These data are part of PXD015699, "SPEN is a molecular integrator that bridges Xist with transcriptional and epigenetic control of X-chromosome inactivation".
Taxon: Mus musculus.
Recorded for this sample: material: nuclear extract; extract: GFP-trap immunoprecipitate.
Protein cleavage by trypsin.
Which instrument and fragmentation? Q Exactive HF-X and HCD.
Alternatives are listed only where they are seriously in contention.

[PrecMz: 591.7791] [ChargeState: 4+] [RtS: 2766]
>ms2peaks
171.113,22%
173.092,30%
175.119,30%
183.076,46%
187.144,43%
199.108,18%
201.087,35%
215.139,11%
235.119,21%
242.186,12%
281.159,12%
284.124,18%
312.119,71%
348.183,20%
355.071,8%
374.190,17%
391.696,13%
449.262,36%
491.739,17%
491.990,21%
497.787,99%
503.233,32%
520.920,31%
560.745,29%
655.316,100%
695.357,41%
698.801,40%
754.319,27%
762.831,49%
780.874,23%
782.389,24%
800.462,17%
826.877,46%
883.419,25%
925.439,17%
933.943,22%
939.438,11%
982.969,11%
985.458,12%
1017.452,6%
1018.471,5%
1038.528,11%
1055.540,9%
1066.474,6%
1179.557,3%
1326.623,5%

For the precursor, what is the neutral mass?
Computed: 2363.087 Da. Method: (m/z − 1.00728) × 4.

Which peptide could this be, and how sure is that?
* EAEAPTLKQFEDEEGEERTR, 0.99

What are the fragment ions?
171.113: int. PT-CO
173.092: a2
175.119: y1
183.076: b2-H2O
187.144: int. TL-CO
199.108: int. PT
201.087: b2
215.139: int. TL
242.186: int. LK
281.159: y4 2+
312.119: b3-H2O
374.190: y6 2+
503.233: y8 2+
560.745: y9 2+
655.316: y16 3+
698.801: y11 2+
754.319: y12-NH3 2+
762.831: y12 2+
826.877: y13 2+
883.419: y14 2+
925.439: y15-NH3 2+
933.943: y15 2+

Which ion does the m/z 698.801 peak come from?
m/z 698.801 is labelled y11 2+, which refers to the last 11 residues (FEDEEGEERTR), charge 2+.

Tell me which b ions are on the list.
b2.

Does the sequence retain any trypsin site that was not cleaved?
2 skipped, after K8 and R18.

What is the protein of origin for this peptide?
Apoptotic chromatin condensation inducer in the nucleus (Acin1, Q9JIX8), residues 297 to 316.